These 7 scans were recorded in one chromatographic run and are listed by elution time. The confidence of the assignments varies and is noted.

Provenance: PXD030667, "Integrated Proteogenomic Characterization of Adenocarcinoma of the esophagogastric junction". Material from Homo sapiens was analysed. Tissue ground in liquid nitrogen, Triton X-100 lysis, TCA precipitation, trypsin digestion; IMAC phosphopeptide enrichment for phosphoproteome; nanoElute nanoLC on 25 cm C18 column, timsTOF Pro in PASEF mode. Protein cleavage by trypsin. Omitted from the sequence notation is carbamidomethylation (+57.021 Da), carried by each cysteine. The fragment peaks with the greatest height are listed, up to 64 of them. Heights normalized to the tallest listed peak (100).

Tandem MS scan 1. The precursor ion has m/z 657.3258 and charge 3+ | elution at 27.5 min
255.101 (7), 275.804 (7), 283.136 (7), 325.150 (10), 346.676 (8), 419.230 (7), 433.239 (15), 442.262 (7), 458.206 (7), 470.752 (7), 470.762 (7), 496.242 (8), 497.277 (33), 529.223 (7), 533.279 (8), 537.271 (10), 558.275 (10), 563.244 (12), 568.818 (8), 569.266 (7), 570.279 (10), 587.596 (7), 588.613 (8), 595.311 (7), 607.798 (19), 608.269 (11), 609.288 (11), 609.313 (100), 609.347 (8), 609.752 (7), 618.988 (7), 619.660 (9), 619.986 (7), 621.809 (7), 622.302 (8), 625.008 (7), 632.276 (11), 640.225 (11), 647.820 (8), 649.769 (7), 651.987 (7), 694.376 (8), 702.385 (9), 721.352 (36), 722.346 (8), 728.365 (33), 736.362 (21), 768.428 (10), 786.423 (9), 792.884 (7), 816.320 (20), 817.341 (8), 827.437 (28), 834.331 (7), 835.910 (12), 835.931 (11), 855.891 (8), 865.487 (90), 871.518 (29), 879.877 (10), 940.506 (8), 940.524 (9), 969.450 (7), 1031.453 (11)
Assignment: DGKPAS(+79.97)PTPVIVASHTANK (moderate, 75%) / DGKPASPT(+79.97)PVIVASHTANK (very low, 15%)
The site of the modification is ambiguous.
Organism: Homo sapiens | Precursor neutral mass: 1968.956 Da
Ion assignments for the first candidate:
255.101 7 ?
275.804 7 ?
283.136 7 b3-H2O
325.150 10 ?
346.676 8 ?
419.230 7 ?
433.239 15 y4
442.262 7 ?
458.206 7 ?
470.752 7 ?
470.762 7 y9++
496.242 8 ?
497.277 33 ?
529.223 7 ?
533.279 8 ?
537.271 10 ?
558.275 10 ?
563.244 12 ?
568.818 8 y11++
569.266 7 ?
570.279 10 ?
587.596 7 ?
588.613 8 ?
595.311 7 ?
607.798 19 ?
608.269 11 ?
609.288 11 ?
609.313 100 ?
609.347 8 ?
609.752 7 ?
618.988 7 y18+++
619.660 9 ?
619.986 7 ?
621.809 7 b12++
622.302 8 ?
625.008 7 ?
632.276 11 ?
640.225 11 ?
647.820 8 ?
649.769 7 ?
651.987 7 ?
694.376 8 ?
702.385 9 y14-H3PO4++
721.352 36 ?
722.346 8 ?
728.365 33 y7
736.362 21 b8-H3PO4
768.428 10 ?
786.423 9 y16-H3PO4++
792.884 7 ?
816.320 20 b8-H2O
817.341 8 ?
827.437 28 y8
834.331 7 b8
835.910 12 ?
835.931 11 ?
855.891 8 ?
865.487 90 ?
871.518 29 ?
879.877 10 ?
940.506 8 ?
940.524 9 y9
969.450 7 ?
1031.453 11 ?

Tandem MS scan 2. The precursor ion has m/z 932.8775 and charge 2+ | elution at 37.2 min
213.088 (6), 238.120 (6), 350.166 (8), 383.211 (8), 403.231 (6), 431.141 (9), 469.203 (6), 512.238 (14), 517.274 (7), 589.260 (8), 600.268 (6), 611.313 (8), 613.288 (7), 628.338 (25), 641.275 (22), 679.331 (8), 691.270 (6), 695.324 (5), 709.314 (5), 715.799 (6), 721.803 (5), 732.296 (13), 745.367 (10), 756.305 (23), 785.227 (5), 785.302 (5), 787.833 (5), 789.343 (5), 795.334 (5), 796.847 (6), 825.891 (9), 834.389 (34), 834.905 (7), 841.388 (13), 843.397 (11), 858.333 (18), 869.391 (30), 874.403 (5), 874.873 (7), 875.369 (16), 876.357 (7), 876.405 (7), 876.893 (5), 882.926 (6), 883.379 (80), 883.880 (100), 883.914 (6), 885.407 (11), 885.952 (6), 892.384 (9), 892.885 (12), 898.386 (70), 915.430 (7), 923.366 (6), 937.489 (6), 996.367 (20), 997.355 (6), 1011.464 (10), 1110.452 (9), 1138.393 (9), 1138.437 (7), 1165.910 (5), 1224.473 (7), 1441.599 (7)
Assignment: DPLGEEDLPSEEDS(+79.97)PR (moderate, 70%) / DPLGEEDLPS(+79.97)EEDSPR (very low, 10%) / another sequence or form (very low, 20%)
The site of the modification is ambiguous.
Precursor neutral mass: 1863.740 Da
Ion assignments for the first candidate:
213.088 6 b2
238.120 6 ?
350.166 8 ?
383.211 8 ?
403.231 6 ?
431.141 9 int. GEED
469.203 6 ?
512.238 14 b5
517.274 7 ?
589.260 8 ?
600.268 6 ?
611.313 8 ?
613.288 7 a6
628.338 25 ?
641.275 22 b6
679.331 8 ?
691.270 6 ?
695.324 5 ?
709.314 5 ?
715.799 6 ?
721.803 5 ?
732.296 13 ?
745.367 10 ?
756.305 23 b7
785.227 5 ?
785.302 5 ?
787.833 5 ?
789.343 5 ?
795.334 5 ?
796.847 6 ?
825.891 9 ?
834.389 34 ?
834.905 7 ?
841.388 13 ?
843.397 11 ?
858.333 18 ?
869.391 30 b8
874.403 5 ?
874.873 7 ?
875.369 16 y15++
876.357 7 ?
876.405 7 ?
876.893 5 ?
882.926 6 ?
883.379 80 ?
883.880 100 parent-H3PO4++
883.914 6 ?
885.407 11 ?
885.952 6 ?
892.384 9 ?
892.885 12 ?
898.386 70 y8-H3PO4
915.430 7 ?
923.366 6 ?
937.489 6 ?
996.367 20 y8
997.355 6 ?
1011.464 10 y9-H3PO4
1110.452 9 ?
1138.393 9 ?
1138.437 7 ?
1165.910 5 ?
1224.473 7 y10
1441.599 7 y13-H3PO4

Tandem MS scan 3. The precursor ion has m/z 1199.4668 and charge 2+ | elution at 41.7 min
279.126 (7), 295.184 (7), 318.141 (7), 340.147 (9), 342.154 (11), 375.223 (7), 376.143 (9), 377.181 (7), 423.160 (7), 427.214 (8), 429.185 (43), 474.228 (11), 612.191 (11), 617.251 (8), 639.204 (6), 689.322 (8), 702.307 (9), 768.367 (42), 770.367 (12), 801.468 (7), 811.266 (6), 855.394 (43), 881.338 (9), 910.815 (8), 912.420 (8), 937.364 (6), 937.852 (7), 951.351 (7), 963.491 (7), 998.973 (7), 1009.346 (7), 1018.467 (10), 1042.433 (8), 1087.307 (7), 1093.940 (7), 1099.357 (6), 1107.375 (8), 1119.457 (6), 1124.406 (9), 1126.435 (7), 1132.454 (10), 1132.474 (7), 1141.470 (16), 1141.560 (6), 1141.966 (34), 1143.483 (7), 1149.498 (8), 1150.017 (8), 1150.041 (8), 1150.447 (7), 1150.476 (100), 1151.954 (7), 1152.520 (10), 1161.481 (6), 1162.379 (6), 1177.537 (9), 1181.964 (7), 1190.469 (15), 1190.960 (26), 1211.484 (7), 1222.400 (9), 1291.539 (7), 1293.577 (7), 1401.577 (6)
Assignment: EKTYS(+79.97)ECEDGTYSPEISWH (very low, 35%) / EKT(+79.97)YSECEDGTYSPEISWH (very low, 35%) / EKTY(+79.97)SECEDGTYSPEISWH (very low, 10%) / another sequence or form (very low, 20%)
The site of the modification is ambiguous.
Precursor neutral mass: 2396.919 Da
Ion assignments for the first candidate:
279.126 7 ?
295.184 7 ?
318.141 7 ?
340.147 9 ?
342.154 11 y2
375.223 7 ?
376.143 9 ?
377.181 7 ?
423.160 7 ?
427.214 8 ?
429.185 43 y3
474.228 11 ?
612.191 11 ?
617.251 8 ?
639.204 6 ?
689.322 8 ?
702.307 9 ?
768.367 42 y6
770.367 12 ?
801.468 7 ?
811.266 6 ?
855.394 43 y7
881.338 9 ?
910.815 8 ?
912.420 8 ?
937.364 6 ?
937.852 7 ?
951.351 7 ?
963.491 7 ?
998.973 7 ?
1009.346 7 ?
1018.467 10 y8
1042.433 8 ?
1087.307 7 ?
1093.940 7 ?
1099.357 6 ?
1107.375 8 b8
1119.457 6 ?
1124.406 9 b9-H3PO4
1126.435 7 y18-NH3++
1132.454 10 ?
1132.474 7 ?
1141.470 16 ?
1141.560 6 ?
1141.966 34 ?
1143.483 7 ?
1149.498 8 ?
1150.017 8 ?
1150.041 8 ?
1150.447 7 ?
1150.476 100 parent-H3PO4++
1151.954 7 ?
1152.520 10 ?
1161.481 6 ?
1162.379 6 ?
1177.537 9 ?
1181.964 7 ?
1190.469 15 parent-H2O++
1190.960 26 parent-NH3++
1211.484 7 ?
1222.400 9 b9
1291.539 7 y11
1293.577 7 ?
1401.577 6 ?

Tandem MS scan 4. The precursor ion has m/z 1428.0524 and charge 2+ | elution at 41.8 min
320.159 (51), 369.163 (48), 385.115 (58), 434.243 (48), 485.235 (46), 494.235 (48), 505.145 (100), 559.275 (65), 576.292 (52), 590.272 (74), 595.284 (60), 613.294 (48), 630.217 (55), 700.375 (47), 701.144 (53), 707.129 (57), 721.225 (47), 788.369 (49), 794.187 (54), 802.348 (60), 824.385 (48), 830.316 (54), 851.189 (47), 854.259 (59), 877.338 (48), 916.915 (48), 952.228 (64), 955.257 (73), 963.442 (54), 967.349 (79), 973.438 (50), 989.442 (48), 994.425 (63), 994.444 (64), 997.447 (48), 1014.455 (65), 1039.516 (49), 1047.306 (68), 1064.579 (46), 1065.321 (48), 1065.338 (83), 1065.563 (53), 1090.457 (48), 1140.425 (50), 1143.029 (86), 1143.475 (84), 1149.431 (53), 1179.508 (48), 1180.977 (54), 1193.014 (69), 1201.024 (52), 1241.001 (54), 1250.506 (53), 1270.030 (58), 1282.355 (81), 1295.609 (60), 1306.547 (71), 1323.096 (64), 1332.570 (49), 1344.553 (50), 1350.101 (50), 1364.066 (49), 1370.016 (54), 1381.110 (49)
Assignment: NPHTATTTNGTSGTN(+0.98)GYLLTGSCS(+79.97)MDD as its M+1 isotope (very low, 35%) / NPHTATTTN(+0.98)GTSGTNGYLLTGSCS(+79.97)MDD as its M+1 isotope (very low, 20%) / another sequence or form (low, 45%)
Precursor neutral mass: 2854.090 Da (M+1 peak)
Ion assignments for the first candidate:
320.159 51 ?
369.163 48 ?
385.115 58 ?
434.243 48 ?
485.235 46 ?
494.235 48 ?
505.145 100 ?
559.275 65 ?
576.292 52 ?
590.272 74 ?
595.284 60 ?
613.294 48 ?
630.217 55 ?
700.375 47 ?
701.144 53 ?
707.129 57 y5
721.225 47 ?
788.369 49 ?
794.187 54 y6
802.348 60 ?
824.385 48 b8
830.316 54 ?
851.189 47 y7
854.259 59 y8-H3PO4
877.338 48 ?
916.915 48 ?
952.228 64 y8
955.257 73 ?
963.442 54 ?
967.349 79 y9-H3PO4
973.438 50 ?
989.442 48 ?
994.425 63 ?
994.444 64 ?
997.447 48 ?
1014.455 65 ?
1039.516 49 ?
1047.306 68 y9-H2O
1064.579 46 ?
1065.321 48 y9
1065.338 83 ?
1065.563 53 ?
1090.457 48 ?
1140.425 50 ?
1143.029 86 ?
1143.475 84 ?
1149.431 53 ?
1179.508 48 ?
1180.977 54 ?
1193.014 69 ?
1201.024 52 ?
1241.001 54 ?
1250.506 53 ?
1270.030 58 ?
1282.355 81 ?
1295.609 60 ?
1306.547 71 ?
1323.096 64 ?
1332.570 49 ?
1344.553 50 ?
1350.101 50 ?
1364.066 49 ?
1370.016 54 ?
1381.110 49 ?

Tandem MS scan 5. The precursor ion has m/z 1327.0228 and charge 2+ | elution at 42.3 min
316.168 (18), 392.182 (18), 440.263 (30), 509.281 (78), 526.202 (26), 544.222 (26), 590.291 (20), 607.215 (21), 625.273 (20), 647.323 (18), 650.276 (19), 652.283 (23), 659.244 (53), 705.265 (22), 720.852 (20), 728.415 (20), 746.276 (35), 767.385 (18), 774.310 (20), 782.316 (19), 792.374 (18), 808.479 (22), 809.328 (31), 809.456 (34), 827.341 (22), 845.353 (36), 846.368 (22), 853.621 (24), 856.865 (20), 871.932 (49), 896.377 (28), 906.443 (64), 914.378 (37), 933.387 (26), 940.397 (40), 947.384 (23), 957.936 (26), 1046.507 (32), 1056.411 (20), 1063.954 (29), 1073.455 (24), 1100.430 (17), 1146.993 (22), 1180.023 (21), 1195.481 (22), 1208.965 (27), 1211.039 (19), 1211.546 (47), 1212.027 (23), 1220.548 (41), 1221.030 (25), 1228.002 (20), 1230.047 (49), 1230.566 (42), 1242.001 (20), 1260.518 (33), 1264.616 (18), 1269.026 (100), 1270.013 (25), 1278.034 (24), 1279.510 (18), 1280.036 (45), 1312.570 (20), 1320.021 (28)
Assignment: EDALDDSVSSSS(+79.97)VHAS(+79.97)PLASS(+79.97)PVR (low, 40%) / EDALDDSVSSSS(+79.97)VHAS(+79.97)PLAS(+79.97)SPVR (very low, 5%) / EDALDDSVSSS(+79.97)SVHAS(+79.97)PLASS(+79.97)PVR (very low, 5%) / EDALDDSVS(+79.97)SSSVHAS(+79.97)PLASS(+79.97)PVR (very low, 5%) / another sequence or form (low, 45%)
The site of the modification is ambiguous.
Precursor neutral mass: 2652.031 Da
Ion assignments for the first candidate:
316.168 18 ?
392.182 18 ?
440.263 30 y4-H3PO4
509.281 78 ?
526.202 26 ?
544.222 26 b5
590.291 20 ?
607.215 21 ?
625.273 20 y5
647.323 18 ?
650.276 19 ?
652.283 23 ?
659.244 53 b6
705.265 22 ?
720.852 20 ?
728.415 20 ?
746.276 35 b7
767.385 18 ?
774.310 20 y13++
782.316 19 ?
792.374 18 y7-NH3
808.479 22 y8-H3PO4
809.328 31 ?
809.456 34 ?
827.341 22 b8-H2O
845.353 36 b8
846.368 22 ?
853.621 24 ?
856.865 20 ?
871.932 49 ?
896.377 28 ?
906.443 64 y8
914.378 37 b9-H2O
933.387 26 ?
940.397 40 ?
947.384 23 ?
957.936 26 ?
1046.507 32 y10-H3PO4
1056.411 20 y9-NH3
1063.954 29 y20-H3PO4++
1073.455 24 y9
1100.430 17 ?
1146.993 22 ?
1180.023 21 ?
1195.481 22 ?
1208.965 27 ?
1211.039 19 ?
1211.546 47 ?
1212.027 23 ?
1220.548 41 ?
1221.030 25 ?
1228.002 20 ?
1230.047 49 ?
1230.566 42 ?
1242.001 20 ?
1260.518 33 ?
1264.616 18 ?
1269.026 100 ?
1270.013 25 ?
1278.034 24 parent-H3PO4++
1279.510 18 ?
1280.036 45 ?
1312.570 20 ?
1320.021 28 ?

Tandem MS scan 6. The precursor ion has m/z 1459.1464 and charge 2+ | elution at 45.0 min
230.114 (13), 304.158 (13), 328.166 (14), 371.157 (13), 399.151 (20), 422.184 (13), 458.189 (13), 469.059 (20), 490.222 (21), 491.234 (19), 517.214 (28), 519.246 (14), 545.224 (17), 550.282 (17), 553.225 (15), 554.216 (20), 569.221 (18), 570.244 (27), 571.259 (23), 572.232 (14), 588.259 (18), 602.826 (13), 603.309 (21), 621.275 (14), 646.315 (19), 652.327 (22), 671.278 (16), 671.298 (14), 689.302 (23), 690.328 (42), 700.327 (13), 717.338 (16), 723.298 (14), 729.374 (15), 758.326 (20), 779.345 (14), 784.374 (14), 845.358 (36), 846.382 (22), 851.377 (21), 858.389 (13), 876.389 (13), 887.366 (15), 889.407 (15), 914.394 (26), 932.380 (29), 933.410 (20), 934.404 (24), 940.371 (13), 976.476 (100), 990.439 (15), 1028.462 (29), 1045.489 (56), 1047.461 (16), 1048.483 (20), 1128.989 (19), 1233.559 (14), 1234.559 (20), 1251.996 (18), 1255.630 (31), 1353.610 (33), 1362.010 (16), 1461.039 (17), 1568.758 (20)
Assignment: NSVDTATSSSLSTPSEPLS(+79.97)PTSSLGEER as its M+1 isotope (low, 45%) / NSVDTATSSSLSTPSEPLSPTS(+79.97)SLGEER as its M+1 isotope (very low, 15%) / NSVDTATSSSLSTPSEPLSPTSS(+79.97)LGEER as its M+1 isotope (very low, 10%) / NSVDTATSSSLSTPSEPLSPT(+79.97)SSLGEER as its M+1 isotope (very low, 5%) / another sequence or form (very low, 25%)
The site of the modification is ambiguous.
Precursor neutral mass: 2916.278 Da (M+1 peak)
Ion assignments for the first candidate:
230.114 13 ?
304.158 13 y2
328.166 14 ?
371.157 13 ?
399.151 20 b4-NH3
422.184 13 ?
458.189 13 ?
469.059 20 ?
490.222 21 y4
491.234 19 ?
517.214 28 b5
519.246 14 ?
545.224 17 ?
550.282 17 ?
553.225 15 ?
554.216 20 ?
569.221 18 ?
570.244 27 b6-H2O
571.259 23 ?
572.232 14 ?
588.259 18 b6
602.826 13 ?
603.309 21 y5
621.275 14 ?
646.315 19 ?
652.327 22 ?
671.278 16 ?
671.298 14 b7-H2O
689.302 23 b7
690.328 42 y6
700.327 13 ?
717.338 16 ?
723.298 14 ?
729.374 15 ?
758.326 20 b8-H2O
779.345 14 ?
784.374 14 y15-H3PO4++
845.358 36 b9-H2O
846.382 22 ?
851.377 21 ?
858.389 13 ?
876.389 13 ?
887.366 15 ?
889.407 15 ?
914.394 26 ?
932.380 29 b10-H2O
933.410 20 ?
934.404 24 ?
940.371 13 ?
976.476 100 ?
990.439 15 ?
1028.462 29 ?
1045.489 56 b11-H2O
1047.461 16 ?
1048.483 20 ?
1128.989 19 ?
1233.559 14 b13-H2O
1234.559 20 b13-NH3
1251.996 18 ?
1255.630 31 ?
1353.610 33 ?
1362.010 16 ?
1461.039 17 ?
1568.758 20 ?

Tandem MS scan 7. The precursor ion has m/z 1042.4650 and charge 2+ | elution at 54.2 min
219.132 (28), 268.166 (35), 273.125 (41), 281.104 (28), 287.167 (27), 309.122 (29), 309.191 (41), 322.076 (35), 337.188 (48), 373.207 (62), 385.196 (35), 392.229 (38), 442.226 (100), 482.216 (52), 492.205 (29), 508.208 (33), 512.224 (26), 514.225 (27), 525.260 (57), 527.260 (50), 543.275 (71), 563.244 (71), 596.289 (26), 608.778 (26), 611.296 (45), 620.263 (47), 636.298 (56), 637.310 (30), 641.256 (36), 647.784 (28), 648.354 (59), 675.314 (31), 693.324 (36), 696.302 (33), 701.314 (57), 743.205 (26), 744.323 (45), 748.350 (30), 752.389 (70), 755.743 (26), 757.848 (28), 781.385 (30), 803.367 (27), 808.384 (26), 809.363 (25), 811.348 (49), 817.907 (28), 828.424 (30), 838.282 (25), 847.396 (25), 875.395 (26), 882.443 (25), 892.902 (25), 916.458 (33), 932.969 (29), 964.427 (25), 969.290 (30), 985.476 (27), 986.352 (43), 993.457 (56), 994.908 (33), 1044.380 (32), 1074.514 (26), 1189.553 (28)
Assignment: TTSGYAGGLSSAYGGLTS(+79.97)PGLS (high, 90%)
Precursor mass error: +0.4 ppm | Backbone bonds with an ion: 5 of 21 | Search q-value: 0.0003 | Organism: Homo sapiens | Precursor neutral mass: 2082.915 Da | Cleavage: one end was not made by the enzyme
Ion assignments:
219.132 28 y2
268.166 35 int. PGL
273.125 41 ?
281.104 28 ?
287.167 27 ?
309.122 29 ?
309.191 41 ?
322.076 35 ?
337.188 48 ?
373.207 62 y4
385.196 35 ?
392.229 38 ?
442.226 100 y5-H3PO4
482.216 52 ?
492.205 29 b5-H2O
508.208 33 ?
512.224 26 ?
514.225 27 ?
525.260 57 ?
527.260 50 ?
543.275 71 y6-H3PO4
563.244 71 b6-H2O
596.289 26 ?
608.778 26 ?
611.296 45 ?
620.263 47 b7-H2O
636.298 56 ?
637.310 30 ?
641.256 36 y6
647.784 28 ?
648.354 59 ?
675.314 31 ?
693.324 36 ?
696.302 33 ?
701.314 57 ?
743.205 26 ?
744.323 45 ?
748.350 30 ?
752.389 70 ?
755.743 26 ?
757.848 28 ?
781.385 30 ?
803.367 27 ?
808.384 26 b9
809.363 25 ?
811.348 49 y8
817.907 28 ?
828.424 30 ?
838.282 25 ?
847.396 25 ?
875.395 26 ?
882.443 25 ?
892.902 25 ?
916.458 33 ?
932.969 29 ?
964.427 25 b11-H2O
969.290 30 ?
985.476 27 ?
986.352 43 ?
993.457 56 parent-H3PO4++
994.908 33 ?
1044.380 32 ?
1074.514 26 ?
1189.553 28 ?